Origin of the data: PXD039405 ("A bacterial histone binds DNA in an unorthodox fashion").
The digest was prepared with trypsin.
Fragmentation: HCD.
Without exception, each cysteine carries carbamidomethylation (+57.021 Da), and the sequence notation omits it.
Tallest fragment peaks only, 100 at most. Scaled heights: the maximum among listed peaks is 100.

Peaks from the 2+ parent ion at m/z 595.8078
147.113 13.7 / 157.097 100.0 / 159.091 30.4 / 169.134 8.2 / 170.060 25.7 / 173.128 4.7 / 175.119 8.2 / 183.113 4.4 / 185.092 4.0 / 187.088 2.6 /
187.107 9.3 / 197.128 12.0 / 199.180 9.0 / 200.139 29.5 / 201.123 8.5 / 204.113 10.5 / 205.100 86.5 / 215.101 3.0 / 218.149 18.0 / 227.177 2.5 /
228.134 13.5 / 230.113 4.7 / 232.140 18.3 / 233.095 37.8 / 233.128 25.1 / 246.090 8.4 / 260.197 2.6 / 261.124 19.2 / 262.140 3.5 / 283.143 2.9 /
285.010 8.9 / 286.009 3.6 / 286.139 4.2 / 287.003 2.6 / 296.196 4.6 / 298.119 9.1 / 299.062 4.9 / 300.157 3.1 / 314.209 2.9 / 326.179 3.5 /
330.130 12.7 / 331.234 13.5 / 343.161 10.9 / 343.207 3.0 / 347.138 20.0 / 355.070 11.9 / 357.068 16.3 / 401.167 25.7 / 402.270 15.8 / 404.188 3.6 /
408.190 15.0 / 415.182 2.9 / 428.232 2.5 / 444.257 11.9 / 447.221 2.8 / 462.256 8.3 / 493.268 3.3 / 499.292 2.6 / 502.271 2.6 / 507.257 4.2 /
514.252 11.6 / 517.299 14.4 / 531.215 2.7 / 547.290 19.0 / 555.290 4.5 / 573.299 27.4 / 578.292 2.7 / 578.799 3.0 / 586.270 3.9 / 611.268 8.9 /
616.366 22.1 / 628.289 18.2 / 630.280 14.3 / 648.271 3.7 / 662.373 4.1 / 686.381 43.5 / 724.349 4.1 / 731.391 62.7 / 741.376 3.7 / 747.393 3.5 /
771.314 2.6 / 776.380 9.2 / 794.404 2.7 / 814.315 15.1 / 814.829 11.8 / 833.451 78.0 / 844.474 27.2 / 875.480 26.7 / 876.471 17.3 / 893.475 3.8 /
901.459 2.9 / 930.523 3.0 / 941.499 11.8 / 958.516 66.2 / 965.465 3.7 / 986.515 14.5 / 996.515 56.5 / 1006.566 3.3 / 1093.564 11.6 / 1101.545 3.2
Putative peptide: TMNIDVDAIAK, 0.99
Monoisotopic mass: 1189.6013 Da
Precursor error: -0.2 ppm
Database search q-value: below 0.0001
Source protein: dTDP-4-amino-4,6-dideoxygalactose transaminase (B9G79_09730, A0A1Z3N8N5)
Organism: Bdellovibrio bacteriovorus
What each peak is:
y1	147.113
y2	218.149
y3	331.234
y4	402.270
y5	517.299
y6	616.366
y7	731.391
y8	844.474
y9	958.516
b2	233.095
b3	347.138
y2-H2O	200.139
y2-NH3	201.123
y3-NH3	314.209
y9-NH3	941.499
a2	205.100
internal-VDA	286.139
internal-DAI	300.157
internal-DVD	330.130
internal-NID	343.161
internal-DVDA	401.167